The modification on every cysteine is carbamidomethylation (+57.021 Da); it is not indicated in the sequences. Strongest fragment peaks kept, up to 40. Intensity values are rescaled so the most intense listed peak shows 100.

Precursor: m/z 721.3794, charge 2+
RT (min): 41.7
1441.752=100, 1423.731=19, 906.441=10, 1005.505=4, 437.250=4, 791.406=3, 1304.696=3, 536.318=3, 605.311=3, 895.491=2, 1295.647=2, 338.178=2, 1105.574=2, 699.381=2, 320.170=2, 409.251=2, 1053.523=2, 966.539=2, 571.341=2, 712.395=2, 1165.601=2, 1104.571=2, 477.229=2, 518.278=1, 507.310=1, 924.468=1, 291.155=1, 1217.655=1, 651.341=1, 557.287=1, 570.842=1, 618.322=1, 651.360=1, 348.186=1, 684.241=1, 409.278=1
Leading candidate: HSLVVM[Oxidation]ADRELR [90%]
Modifications: oxidation on M6
Precursor mass error: -4.5 ppm
Share of listed intensity explained: 70%
From protein: FH2 domain-containing protein 1 (EOD39_10272, A0A662YW10)
Residues: 459-470
Measured neutral mass: 1440.744 Da
Order not fixed by the main ion series: M6-R12
Assignments: 320.170 is b3-18 | 338.178 is b3 | 409.251 is a4 | 437.250 is b4 | 536.318 is b5 | 906.441 is y7 | 1005.505 is y8 | 1104.571 is y9 | 1105.574 is y9 13C | 1217.655 is y10 | 1304.696 is y11 | 1441.752 is parent

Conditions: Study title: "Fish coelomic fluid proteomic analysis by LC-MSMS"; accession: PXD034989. Protein cleavage by trypsin. For these measurements the instrument was timsTOF Pro.